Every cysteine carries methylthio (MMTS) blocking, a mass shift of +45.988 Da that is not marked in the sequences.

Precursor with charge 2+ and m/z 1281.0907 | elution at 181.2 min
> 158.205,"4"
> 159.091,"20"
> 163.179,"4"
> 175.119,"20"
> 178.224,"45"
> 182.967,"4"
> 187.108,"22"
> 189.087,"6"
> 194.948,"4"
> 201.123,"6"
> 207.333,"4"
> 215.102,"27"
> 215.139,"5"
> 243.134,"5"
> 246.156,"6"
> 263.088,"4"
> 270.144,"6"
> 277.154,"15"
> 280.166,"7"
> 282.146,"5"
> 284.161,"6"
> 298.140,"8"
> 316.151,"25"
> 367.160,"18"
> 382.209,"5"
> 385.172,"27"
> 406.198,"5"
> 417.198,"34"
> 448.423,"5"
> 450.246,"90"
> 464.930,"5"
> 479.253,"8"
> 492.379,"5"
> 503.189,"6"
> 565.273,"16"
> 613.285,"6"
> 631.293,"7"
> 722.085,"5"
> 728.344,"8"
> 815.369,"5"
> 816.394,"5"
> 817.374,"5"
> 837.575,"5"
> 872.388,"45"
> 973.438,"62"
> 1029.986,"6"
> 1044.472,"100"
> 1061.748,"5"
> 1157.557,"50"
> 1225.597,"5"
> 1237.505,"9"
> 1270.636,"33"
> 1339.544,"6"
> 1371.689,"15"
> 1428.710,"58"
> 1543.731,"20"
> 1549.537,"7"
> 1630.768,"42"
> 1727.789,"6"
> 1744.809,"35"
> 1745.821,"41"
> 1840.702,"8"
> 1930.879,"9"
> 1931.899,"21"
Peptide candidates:
  DVTSLDWNSDGTLLATGSYDGFAR (99%)
Calculated mass: 2560.1718 Da
Mass error: -1.9 ppm
From protein: F-box-like/WD repeat-containing protein TBL1X (Tbl1x, Q9QXE7)
Position in protein: 240-263
Taxon: Mus musculus
Precursor neutral mass: 2560.167 Da
Stretches of unproven order: D1-V2, S4-D6, S18-Y19, G21-F22
Annotation:
159.091 → immonium W
175.119 → y1
187.108 → a2
189.087 → internal TS
201.123 → internal VT
215.102 → b2
215.139 → internal TL
246.156 → y2
298.140 → b3-H2O
316.151 → b3
385.172 → b4-H2O
417.198 → internal TSLD
450.246 → y4
503.189 → internal DWNS
565.273 → y5
613.285 → b6-H2O
631.293 → b6
815.369 → y7
817.374 → b7
872.388 → y8
973.438 → y9
1044.472 → y10
1157.557 → y11
1270.636 → y12
1371.689 → y13
1428.710 → y14
1543.731 → y15
1630.768 → y16
1727.789 → y17-NH3
1744.809 → y17
1745.821 → y17 M+1
1930.879 → y18
1931.899 → y18 M+1

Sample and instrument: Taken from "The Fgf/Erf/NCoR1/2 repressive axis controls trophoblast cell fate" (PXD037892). The biological source of the sample is Mus musculus. Sample conditions: strain: TSGFP trophoblast stem cell line; material: trophoblast stem cells; genotype: Tbl1x-3xFlag overexpression; treatment: PD0325901; dose: 3 µM; extract: anti-FLAG co-immunoprecipitation of nuclear extract, on-bead digest; method: Orbitrap Fusion Lumos. The peptides result from digestion with trypsin. Fragmentation: HCD.